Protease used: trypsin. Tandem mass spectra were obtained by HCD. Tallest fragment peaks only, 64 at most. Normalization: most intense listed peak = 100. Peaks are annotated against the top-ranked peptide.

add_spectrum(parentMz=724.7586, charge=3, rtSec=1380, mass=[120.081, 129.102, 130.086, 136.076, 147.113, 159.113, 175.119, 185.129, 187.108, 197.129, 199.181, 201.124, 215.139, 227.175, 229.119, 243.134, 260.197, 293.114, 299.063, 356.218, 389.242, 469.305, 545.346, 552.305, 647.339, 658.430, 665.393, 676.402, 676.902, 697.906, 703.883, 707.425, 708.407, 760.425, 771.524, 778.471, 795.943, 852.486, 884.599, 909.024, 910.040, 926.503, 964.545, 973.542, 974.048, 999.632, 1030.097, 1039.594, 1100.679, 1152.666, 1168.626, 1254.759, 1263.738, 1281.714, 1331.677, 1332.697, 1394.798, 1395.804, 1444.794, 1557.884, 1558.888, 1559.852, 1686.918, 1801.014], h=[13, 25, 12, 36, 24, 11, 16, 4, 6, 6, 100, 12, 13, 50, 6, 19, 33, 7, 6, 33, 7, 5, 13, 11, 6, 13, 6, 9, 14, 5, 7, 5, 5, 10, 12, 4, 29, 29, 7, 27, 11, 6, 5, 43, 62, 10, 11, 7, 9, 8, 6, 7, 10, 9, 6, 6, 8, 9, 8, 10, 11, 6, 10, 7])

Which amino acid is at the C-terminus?
Lysine, symbol K.

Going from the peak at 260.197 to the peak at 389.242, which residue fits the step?
Delta = 129.045; match: glutamate (E) (residue mass 129.043).

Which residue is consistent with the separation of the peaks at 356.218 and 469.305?
Taking the difference yields 113.087, in agreement with leucine or isoleucine (L/I), residue mass 113.084.

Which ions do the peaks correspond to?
[(199.181, "a2"), (974.048, "y16^2+ isotope"), (227.175, "b2"), (973.542, "y16^2+"), (136.076, "imm. Y"), (356.218, "b3"), (260.197, "y2"), (852.486, "y14^2+"), (795.943, "y13^2+"), (909.024, "y15^2+"), (129.102, "y1-H2O"), (147.113, "y1"), (243.134, "internal LE"), (215.139, "internal LE-CO"), (201.124, "internal LD-CO"), (130.086, "y1-NH3"), (1030.097, "y17^2+"), (552.305, "y4"), (760.425, "y12^2+"), (1686.918, "y14-NH3"), (1395.804, "b12 isotope"), (1394.798, "b12"), (389.242, "y3"), (293.114, "internal YE"), (703.883, "y11^2+"), (665.393, "y5"), (647.339, "y10^2+"), (229.119, "internal LD"), (469.305, "b4"), (964.545, "y16-H2O^2+"), (697.906, "b12^2+"), (778.471, "y6"), (185.129, "internal LA")]

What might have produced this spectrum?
{"LLELLALLDREDILYELK": "99%"}

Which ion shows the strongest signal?
Assignment for m/z 199.181: a2, i.e. the first 2 residues (LL), charge 1+, minus CO.

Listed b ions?
b2, b3, b4 and b12.

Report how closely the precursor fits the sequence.
The m/z calculates to 724.7557, so the error is +4.0 ppm.